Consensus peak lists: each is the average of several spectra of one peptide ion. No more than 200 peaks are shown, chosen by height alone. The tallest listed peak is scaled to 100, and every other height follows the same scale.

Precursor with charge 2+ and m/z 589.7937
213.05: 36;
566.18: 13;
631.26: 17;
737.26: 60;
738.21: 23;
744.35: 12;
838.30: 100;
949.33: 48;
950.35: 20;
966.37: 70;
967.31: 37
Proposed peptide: VLQTGNDFER (probable, 90%)
Residues whose order the peaks leave open: V1-L2, G5-N6, D7-R10
Assigned peaks: b2 (213.05), y4 (566.18), y6 (737.26), y6 iso1 (738.21), y7 (838.30), y8-NH3 (949.33), y8-NH3 iso1 (950.35), y8 (966.37), y8 iso1 (967.31)

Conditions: The material is from Zea mays. Fragment ions were generated by HCD. Fragments were measured at unit resolution, so match them within 0.5 m/z.